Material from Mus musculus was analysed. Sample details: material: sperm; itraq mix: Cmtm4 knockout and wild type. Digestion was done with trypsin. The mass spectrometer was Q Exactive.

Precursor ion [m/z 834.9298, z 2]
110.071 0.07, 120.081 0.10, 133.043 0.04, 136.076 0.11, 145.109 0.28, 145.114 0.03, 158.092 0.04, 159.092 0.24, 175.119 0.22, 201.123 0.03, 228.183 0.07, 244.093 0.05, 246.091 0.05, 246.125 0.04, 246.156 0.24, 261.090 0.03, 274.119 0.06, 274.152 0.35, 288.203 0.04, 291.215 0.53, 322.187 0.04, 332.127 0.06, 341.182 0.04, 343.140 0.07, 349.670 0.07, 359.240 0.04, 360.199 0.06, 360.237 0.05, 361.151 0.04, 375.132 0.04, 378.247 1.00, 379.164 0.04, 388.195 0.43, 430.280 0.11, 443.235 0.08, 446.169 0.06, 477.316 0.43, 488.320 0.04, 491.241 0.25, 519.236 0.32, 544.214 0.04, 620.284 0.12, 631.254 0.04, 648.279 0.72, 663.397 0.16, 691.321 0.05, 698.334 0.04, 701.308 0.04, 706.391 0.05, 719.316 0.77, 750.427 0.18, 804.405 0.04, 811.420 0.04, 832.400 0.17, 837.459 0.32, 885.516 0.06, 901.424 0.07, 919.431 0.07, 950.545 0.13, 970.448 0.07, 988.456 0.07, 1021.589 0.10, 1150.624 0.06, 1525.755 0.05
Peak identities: 291.215 [y_1]; 378.247 [y_2]; 477.316 [y_3]; 663.397 [y_4]; 750.427 [y_5]; 837.459 [y_6]; 950.545 [y_7]; 1021.589 [y_8]; 1150.624 [y_9]; 274.152 [b_1]; 388.195 [b_2]; 519.236 [b_3]; 648.279 [b_4]; 719.316 [b_5]; 832.400 [b_6]; 919.431 [b_7]; 360.237 [y_2-H2O]; 631.254 [b_4-NH3]; 701.308 [b_5-H2O]; 901.424 [b_7-H2O]; 988.456 [b_8-H2O]; 246.156 [a_1]; 360.199 [a_2]; 491.241 [a_3]; 620.284 [a_4]; 691.321 [a_5]; 804.405 [a_6]; 201.123 [int IS]; 246.091 [int NM]; 246.125 [int SW-CO]; 261.090 [int ME]; 274.119 [int SW]; 332.127 [int MEA]; 343.140 [int SSW-H2O]; 361.151 [int SSW]; 375.132 [int NME]; 446.169 [int NMEA]; 159.092 [imm(W)]; 145.109 [cleaved tag]
Possible identities:
#1 [iTRAQ4plex]-ENMEAISSWVSK[iTRAQ4plex] 0.99
Modifications: an iTRAQ 4-plex tag on the N-terminus and an iTRAQ 4-plex tag on K12
Molecular formula: C67[13C]6H117N17[15N]2O23S
Monoisotopic mass: 1667.8432 Da
Precursor mass error: +1.1 ppm
Explained intensity: 83%
Cleavages seen: 11 of 11
Source protein: Predicted gene 7073 (Gm7073, E9QAS1)
Organism: Mus musculus
Neutral mass: 1667.845 Da
Residues the ladder does not order: none